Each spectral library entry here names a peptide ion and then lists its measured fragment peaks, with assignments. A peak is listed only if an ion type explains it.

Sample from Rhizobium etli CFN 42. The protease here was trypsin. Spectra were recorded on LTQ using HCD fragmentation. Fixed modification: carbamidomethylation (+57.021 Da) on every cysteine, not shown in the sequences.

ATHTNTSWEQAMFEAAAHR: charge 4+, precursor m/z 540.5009
120.082;270 <Imm-F>
159.093;1000 <Imm-W>
175.120;273 <y1>
240.099;179 <int(EQ-H2O)>
258.110;90 <int(EQ)>
277.120;122 <int(FE)>
312.180;181 <y2>
316.132;119 <int(WE)>
331.145;85 <int(QAM)>
348.160;155 <b7-H2O 2+>
383.217;299 <y3>
401.206;303 <y7 2+>
411.201;83 <b4>
454.255;410 <y4>
466.727;138 <y8 2+>
502.246;180 <y9 2+>
525.244;110 <b5>
525.291;753 <y5>
557.270;255 <y10-H2O 2+>
557.765;280 <y10-NH3 2+>
566.273;144 <y10 2+>
608.281;220 <b6-H2O>
621.790;287 <y11-H2O 2+>
626.292;241 <b6>
630.796;200 <y11 2+>
654.335;569 <y6>
695.314;379 <b7-H2O>
713.324;346 <b7>
723.833;169 <y12 2+>
801.403;761 <y7>
881.392;141 <b8-H2O>
899.397;171 <b8>
932.445;471 <y8>
1003.482;339 <y9>
1131.543;132 <y10>
Confidence: 0.99

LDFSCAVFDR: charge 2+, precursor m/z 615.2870
120.081;704 <Imm-F>
175.120;559 <y1>
201.124;280 <a2>
207.114;106 <int(FS-CO)>
229.119;488 <b2>
235.109;193 <int(FS)>
290.147;110 <y2>
376.189;74 <b3>
384.180;88 <y6 2+>
437.216;389 <y3>
536.286;368 <y4>
589.316;64 <y5-H2O>
607.323;542 <y5>
767.354;757 <y6>
854.386;1000 <y7>
1001.455;719 <y8>
1116.484;541 <y9>
Confidence: 0.99

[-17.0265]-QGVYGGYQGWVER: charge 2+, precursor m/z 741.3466
136.077;1000 <Imm-Y>
158.093;29 <y1-NH3>
175.120;303 <y1>
193.098;37 <int(YG-CO)>
221.093;59 <int(YG)>
240.135;77 <a3>
278.115;110 <int(YGG)>
292.130;39 <int(YQ)>
304.163;217 <y2>
403.200;152 <a4>
403.232;264 <y3>
406.174;43 <int(GGYQ)>
413.183;77 <b4-H2O>
431.195;107 <b4>
460.220;69 <a5>
488.216;177 <b5>
517.243;95 <y9-H2O 2+>
545.238;279 <b6>
589.313;88 <y4>
607.787;28 <y10 2+>
646.334;521 <y5>
757.368;89 <y6-NH3>
774.393;390 <y6>
893.381;109 <b9>
937.457;235 <y7>
977.452;31 <y8-NH3>
994.476;356 <y8>
1034.470;60 <y9-NH3>
1051.500;785 <y9>
1214.565;72 <y10>
Confidence: 0.99